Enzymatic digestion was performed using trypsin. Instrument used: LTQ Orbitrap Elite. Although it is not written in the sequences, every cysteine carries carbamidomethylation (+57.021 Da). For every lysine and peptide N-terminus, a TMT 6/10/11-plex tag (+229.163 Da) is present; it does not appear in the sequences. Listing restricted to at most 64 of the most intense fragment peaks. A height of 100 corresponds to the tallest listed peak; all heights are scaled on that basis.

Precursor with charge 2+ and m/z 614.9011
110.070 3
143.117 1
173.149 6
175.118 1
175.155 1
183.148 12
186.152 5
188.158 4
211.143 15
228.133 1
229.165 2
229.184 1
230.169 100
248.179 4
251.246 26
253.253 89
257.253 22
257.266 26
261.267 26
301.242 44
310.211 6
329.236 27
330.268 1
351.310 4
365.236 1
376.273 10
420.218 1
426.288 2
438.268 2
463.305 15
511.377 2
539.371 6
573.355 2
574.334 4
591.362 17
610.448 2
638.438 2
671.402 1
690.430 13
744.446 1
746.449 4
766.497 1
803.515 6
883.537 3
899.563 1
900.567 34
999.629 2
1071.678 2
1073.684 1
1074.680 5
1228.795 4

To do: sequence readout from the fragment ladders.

Precursor at m/z 614.9011 and 2+, hence neutral mass 1227.788 Da.

y ladder, starting at 19.018 for water plus a proton, read from the C-terminus:
y1 376.273: +357.255 = K(+229.16)
y2 463.305: +87.032 = S
y3 591.362: +128.057 = Q
y4 690.430: +99.068 = V
y5 803.515: +113.085 = L/I
y6 900.567: +97.052 = P
Between the last y ion and the whole peptide (MH+): 328.23 = V with the terminal +229.16

The b ladder begins at 1.007 (a proton) and is read from the N-terminus:
b1 329.236: +328.229 = V with the terminal +229.16
b2 426.288: +97.052 = P
b3 539.371: +113.083 = L/I
b4 638.438: +99.067 = V
b5 766.497: +128.059 = Q
Delta (MH+ - H2O - last b): 444.29 = a gap that could be K(+229.16) + S

We match the spectrum to VPLVQSK, calculated mass 1227.796 Da. The masses do not tell L from I, so that choice is not read from the ladders.

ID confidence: firm, 99%
Marked peaks:
230.169 → tag ion
301.242 → a1
310.211 → internal PLV
329.236 → b1
376.273 → y1
426.288 → b2
438.268 → internal PLVQ
463.305 → y2
511.377 → a3
539.371 → b3
573.355 → y3-H2O
574.334 → y3-NH3
591.362 → y3
610.448 → a4
638.438 → b4
690.430 → y4
766.497 → b5
803.515 → y5
883.537 → y6-NH3
900.567 → y6
1228.795 → p